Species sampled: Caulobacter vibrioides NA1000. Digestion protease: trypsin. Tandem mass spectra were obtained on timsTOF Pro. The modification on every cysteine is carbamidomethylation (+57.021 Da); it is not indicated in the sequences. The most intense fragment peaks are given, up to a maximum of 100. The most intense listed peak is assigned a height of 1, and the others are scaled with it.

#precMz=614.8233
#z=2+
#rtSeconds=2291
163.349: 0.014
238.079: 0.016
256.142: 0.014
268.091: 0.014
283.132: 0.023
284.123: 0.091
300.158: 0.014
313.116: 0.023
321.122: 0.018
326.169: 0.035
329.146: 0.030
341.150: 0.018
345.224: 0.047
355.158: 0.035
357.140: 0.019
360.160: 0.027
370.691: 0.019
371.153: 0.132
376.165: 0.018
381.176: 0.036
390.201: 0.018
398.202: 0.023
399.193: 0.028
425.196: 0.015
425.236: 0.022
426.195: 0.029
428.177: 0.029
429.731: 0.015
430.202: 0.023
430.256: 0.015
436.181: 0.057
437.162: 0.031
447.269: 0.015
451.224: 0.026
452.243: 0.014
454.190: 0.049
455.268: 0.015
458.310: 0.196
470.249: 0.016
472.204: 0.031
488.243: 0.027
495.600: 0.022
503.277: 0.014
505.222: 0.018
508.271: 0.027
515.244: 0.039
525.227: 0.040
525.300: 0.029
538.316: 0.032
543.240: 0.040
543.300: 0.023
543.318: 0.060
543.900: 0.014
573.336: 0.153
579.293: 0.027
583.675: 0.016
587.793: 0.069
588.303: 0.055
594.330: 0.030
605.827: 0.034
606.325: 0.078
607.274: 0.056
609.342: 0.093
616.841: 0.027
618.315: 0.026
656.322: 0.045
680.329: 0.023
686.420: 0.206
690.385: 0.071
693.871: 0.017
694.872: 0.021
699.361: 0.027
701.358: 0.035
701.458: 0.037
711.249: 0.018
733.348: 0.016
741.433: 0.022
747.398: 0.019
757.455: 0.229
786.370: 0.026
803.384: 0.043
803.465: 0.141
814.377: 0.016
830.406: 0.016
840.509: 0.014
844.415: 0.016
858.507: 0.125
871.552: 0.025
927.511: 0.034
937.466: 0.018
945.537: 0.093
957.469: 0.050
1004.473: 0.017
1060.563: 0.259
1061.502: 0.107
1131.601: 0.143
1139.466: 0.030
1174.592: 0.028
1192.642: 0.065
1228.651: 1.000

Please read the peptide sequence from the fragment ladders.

The neutral mass of the precursor (m/z 614.8233, 2+) is 1227.632 Da.

From the C-terminus, the y series, with water plus one proton (19.018) as its origin:
y? 345.224: +326.206 = residues left unassigned
y? 458.310: +113.086 = L/I
y? 573.336: +115.026 = D
y? 686.420: +113.084 = L/I
y? 757.455: +71.035 = A
y? 858.507: +101.052 = T
y? 945.537: +87.030 = S
y? 1060.563: +115.026 = D
y? 1131.601: +71.038 = A
From the last y ion up to MH+: 97.04 = P

Start at 1.007 (a proton) and follow the b series from the N-terminus:
b? 284.123: +283.116 = a gap that could be P + W
b? 371.153: +87.030 = S
b? 472.204: +101.051 = T
b? 543.240: +71.036 = A
b? 656.322: +113.082 = L/I

The steps fix PADSTALDL{326.206}, where a mass stands for residues that they leave open. L = Leu or Ile.

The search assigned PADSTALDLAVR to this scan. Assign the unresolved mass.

The gap of 326.206 is AVR, calculated 326.207.
Peptide mass: 1227.646 Da (calculated).

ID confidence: 0.90
Matched peaks:
b3+	284.123
int ALD	300.158
y3+	345.224
b4+	371.153
b5-H2O+	454.190
y4+	458.310
b5+	472.204
a6+	515.244
b6-H2O+	525.227
b6+	543.240
y5+	573.336
precursor-H2O++	605.827
b7+	656.322
y6+	686.420
y7+	757.455
y8+	858.507
b10-H2O+	937.466
y9+	945.537
y10+	1060.563
y11+	1131.601
precursor+	1228.651